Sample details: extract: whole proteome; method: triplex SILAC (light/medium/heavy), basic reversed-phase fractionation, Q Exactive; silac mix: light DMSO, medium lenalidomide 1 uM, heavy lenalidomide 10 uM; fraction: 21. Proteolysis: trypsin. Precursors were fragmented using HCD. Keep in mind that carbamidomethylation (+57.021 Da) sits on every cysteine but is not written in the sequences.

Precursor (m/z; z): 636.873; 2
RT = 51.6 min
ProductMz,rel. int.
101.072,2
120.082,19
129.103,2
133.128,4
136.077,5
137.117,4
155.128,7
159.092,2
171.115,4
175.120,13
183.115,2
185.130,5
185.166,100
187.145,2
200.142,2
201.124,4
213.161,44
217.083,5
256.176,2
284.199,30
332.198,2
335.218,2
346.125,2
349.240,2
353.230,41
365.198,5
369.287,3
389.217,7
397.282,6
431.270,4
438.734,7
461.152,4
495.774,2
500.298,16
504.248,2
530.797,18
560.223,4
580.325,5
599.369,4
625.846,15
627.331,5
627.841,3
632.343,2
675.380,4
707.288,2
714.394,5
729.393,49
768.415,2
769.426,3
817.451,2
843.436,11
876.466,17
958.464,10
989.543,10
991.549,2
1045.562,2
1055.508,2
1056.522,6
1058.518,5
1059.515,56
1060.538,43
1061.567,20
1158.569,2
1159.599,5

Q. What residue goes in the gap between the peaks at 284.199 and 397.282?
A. Spacing 113.083 -> leucine or isoleucine (L/I), residue mass 113.084.

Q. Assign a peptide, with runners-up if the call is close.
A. IVALFPKDVDR
Reliability: 99%

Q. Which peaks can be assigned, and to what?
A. {"y1": 175.120, "y3": 389.217, "y4": 504.248, "y5": 632.343, "y6": 729.393, "y6(2+)": 365.198, "y7": 876.466, "y7(2+)": 438.734, "y8": 989.543, "y9(2+)": 530.797, "y10(2+)": 580.325, "b2": 213.161, "b3": 284.199, "b4": 397.282, "a2": 185.166, "a4": 369.287, "int(VA)": 171.115, "int(AL)": 185.130, "int(ALF)": 332.198, "int(VALF)": 431.270, "immonium F": 120.082}

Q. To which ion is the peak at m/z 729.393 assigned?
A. The peak at m/z 729.393 belongs to y6, i.e. the last 6 residues (PKDVDR), charge 1+.